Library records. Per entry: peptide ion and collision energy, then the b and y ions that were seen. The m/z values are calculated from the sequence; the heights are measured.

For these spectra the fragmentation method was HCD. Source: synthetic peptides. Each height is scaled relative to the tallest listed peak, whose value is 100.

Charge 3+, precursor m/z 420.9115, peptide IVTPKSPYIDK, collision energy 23
<peaks>
147.113, 7 y1
213.160, 24 b2
262.140, 5 y2
314.207, 3 b3
318.174, 5 y5²⁺
361.690, 2 y6²⁺
375.224, 4 y3
425.737, 8 y7²⁺
474.263, 35 y8²⁺
524.787, 100 y9²⁺
538.287, 2 y4
574.322, 20 y10²⁺
635.340, 5 y5
722.372, 5 y6
850.467, 2 y7
947.520, 2 y8
</peaks>

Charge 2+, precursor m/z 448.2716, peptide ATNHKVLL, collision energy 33
<peaks>
132.102, 54 y1
173.092, 27 b2
245.186, 53 y2
305.208, 12 y5²⁺
326.182, 12 b6²⁺
362.229, 14 y6²⁺
382.724, 21 b7²⁺
412.753, 30 y7²⁺
424.194, 25 b4
472.349, 24 y4
552.289, 74 b5
609.408, 23 y5
651.357, 100 b6
723.451, 17 y6
764.441, 21 b7
</peaks>

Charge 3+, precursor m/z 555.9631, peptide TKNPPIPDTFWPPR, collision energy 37
<peaks>
175.119, 26 y1
185.116, 4 y3²⁺
221.126, 5 b4²⁺
230.150, 16 b2
272.172, 13 y2
278.156, 1 y4²⁺
344.193, 12 b3
369.224, 100 y3
441.246, 15 b4
508.253, 3 y8²⁺
538.298, 12 b5
555.304, 74 y4
651.382, 19 b6
661.848, 4 y11²⁺
702.372, 23 y5
803.420, 33 y6
863.462, 3 b8
918.447, 22 y7
964.510, 4 b9
1015.500, 38 y8
1111.578, 3 b10
1225.636, 2 y10
</peaks>

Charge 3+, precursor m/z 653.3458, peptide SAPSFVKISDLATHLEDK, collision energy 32
<peaks>
147.113, 28 y1
159.076, 48 b2
262.140, 45 y2
321.166, 14 y5²⁺
371.690, 21 y6²⁺
391.182, 14 y3
407.209, 14 y7²⁺
463.751, 31 y8²⁺
504.266, 28 y4
564.780, 10 y10²⁺
621.322, 14 y11²⁺
641.325, 38 y5
685.370, 45 y12²⁺
734.904, 28 y13²⁺
742.373, 52 y6
808.438, 31 y14²⁺
813.410, 41 y7
848.949, 7 b16²⁺
851.954, 62 y15²⁺
900.481, 100 y16²⁺
926.494, 21 y8
1032.536, 7 b10
1041.521, 10 y9
1128.553, 38 y10
1241.637, 28 y11
1369.732, 10 y12
</peaks>

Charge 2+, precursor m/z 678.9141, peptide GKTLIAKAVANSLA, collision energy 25
<peaks>
186.124, 40 b2
203.139, 17 y2
287.171, 11 b3
290.171, 6 y3
400.255, 24 b4
404.214, 6 y4
475.251, 11 y5
477.311, 2 b10²⁺
513.340, 36 b5
534.332, 11 b11²⁺
574.320, 4 y6
577.848, 71 b12²⁺
584.377, 22 b6
634.390, 100 b13²⁺
645.357, 4 y7
712.472, 9 b7
773.452, 13 y8
783.509, 11 b8
844.489, 32 y9
882.577, 28 b9
953.614, 20 b10
957.573, 23 y10
1067.657, 12 b11
1070.657, 12 y11
1154.689, 15 b12
1171.704, 20 y12
</peaks>

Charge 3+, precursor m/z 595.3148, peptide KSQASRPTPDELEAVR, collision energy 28
<peaks>
175.119, 6 y1
216.134, 4 b2
329.685, 2 b6²⁺
344.193, 1 b3
345.224, 4 y3
428.735, 2 b8²⁺
464.740, 5 y8²⁺
474.267, 3 y4
534.775, 7 b10²⁺
563.791, 3 y10²⁺
587.351, 3 y5
599.297, 2 b11²⁺
641.841, 2 y11²⁺
655.839, 3 b12²⁺
685.357, 7 y12²⁺
716.394, 7 y6
720.360, 4 b13²⁺
720.876, 19 y13²⁺
755.878, 4 b14²⁺
784.905, 30 y14²⁺
805.413, 2 b15²⁺
828.421, 100 y15²⁺
831.421, 1 y7
928.473, 4 y8
1126.574, 2 y10
</peaks>

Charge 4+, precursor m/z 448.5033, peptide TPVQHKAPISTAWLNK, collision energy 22
<peaks>
147.113, 4 y1
199.108, 2 b2
261.156, 16 y2
280.663, 21 y4²⁺
298.176, 2 b3
316.182, 9 y5²⁺
324.859, 2 b9³⁺
346.198, 2 b6²⁺
353.870, 4 b10³⁺
366.706, 7 y6²⁺
374.240, 43 y3
381.716, 3 b7²⁺
387.552, 6 b11³⁺
410.222, 2 y7²⁺
411.231, 3 b12³⁺
426.235, 2 b4
430.243, 5 b8²⁺
473.258, 5 b13³⁺
486.785, 19 b9²⁺
515.290, 3 y9²⁺
530.301, 19 b10²⁺
550.809, 2 y10²⁺
560.319, 100 y4
563.986, 4 y15³⁺
580.825, 40 b11²⁺
616.343, 43 b12²⁺
631.356, 40 y5
691.389, 3 b6
709.383, 8 b13²⁺
732.404, 11 y6
762.426, 2 b7
819.436, 6 y7
</peaks>

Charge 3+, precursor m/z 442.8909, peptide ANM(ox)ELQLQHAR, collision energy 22
<peaks>
175.119, 2 y1
186.087, 19 b2
192.111, 1 y3²⁺
246.156, 3 y2
256.140, 1 y4²⁺
312.682, 7 y5²⁺
333.123, 5 b3
376.712, 11 y6²⁺
383.215, 12 y3
433.254, 33 y7²⁺
462.165, 3 b4
497.775, 40 y8²⁺
511.274, 9 y4
571.293, 100 y9²⁺
575.249, 3 b5
624.358, 9 y5
628.314, 17 y10²⁺
703.308, 3 b6
752.416, 4 y6
865.500, 2 y7
</peaks>

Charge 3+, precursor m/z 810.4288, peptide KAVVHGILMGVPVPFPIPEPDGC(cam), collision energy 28
<peaks>
179.048, 37 y1
236.070, 6 y2
351.097, 9 y3
448.150, 100 y4
475.286, 5 b9²⁺
503.797, 10 b10²⁺
553.331, 23 b11²⁺
601.858, 19 b12²⁺
651.392, 27 b13²⁺
674.245, 48 y6
705.441, 8 b7
773.452, 11 b15²⁺
821.979, 12 b16²⁺
878.521, 17 b17²⁺
884.382, 9 y8
949.565, 5 b9
991.568, 10 b19²⁺
1006.587, 9 b10
1105.655, 42 b11
1128.503, 15 y10
1301.776, 38 b13
1324.624, 6 y12
1545.897, 7 b15
</peaks>

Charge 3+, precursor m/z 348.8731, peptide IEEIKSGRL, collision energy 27
<peaks>
216.632, 1 y4²⁺
243.134, 11 b2
280.679, 16 y5²⁺
288.203, 1 y2
337.221, 24 y6²⁺
345.224, 14 y3
372.177, 8 b3
401.743, 12 y7²⁺
432.257, 87 y4
457.259, 100 b8²⁺
466.264, 97 y8²⁺
560.352, 63 y5
673.436, 25 y6
802.478, 1 y7
</peaks>

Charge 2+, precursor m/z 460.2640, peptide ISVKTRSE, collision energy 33
<peaks>
148.060, 5 y1
201.123, 17 b2
310.672, 15 y5²⁺
343.221, 2 b6²⁺
360.206, 31 y6²⁺
386.737, 3 b7²⁺
391.194, 3 y3
403.722, 100 y7²⁺
492.241, 37 y4
620.336, 53 y5
719.405, 30 y6
806.437, 34 y7
</peaks>

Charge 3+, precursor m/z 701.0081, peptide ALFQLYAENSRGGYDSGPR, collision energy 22
<peaks>
165.100, 2 y3²⁺
185.128, 12 b2
332.197, 7 b3
416.225, 6 y4
460.255, 9 b4
526.249, 2 y10²⁺
573.340, 11 b5
583.271, 6 y11²⁺
647.792, 12 y12²⁺
683.311, 35 y13²⁺
736.403, 4 b6
764.842, 100 y14²⁺
807.440, 2 b7
808.358, 1 y8
821.384, 81 y15²⁺
885.414, 50 y16²⁺
958.948, 46 y17²⁺
</peaks>

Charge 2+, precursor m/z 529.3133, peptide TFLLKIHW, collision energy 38
<peaks>
205.097, 100 y1
249.123, 48 b2
342.156, 83 y2
348.713, 3 y5²⁺
362.207, 13 b3
405.255, 7 y6²⁺
455.240, 17 y3
475.292, 4 b4
478.789, 3 y7²⁺
583.335, 18 y4
696.419, 33 y5
809.503, 22 y6
853.529, 12 b7
</peaks>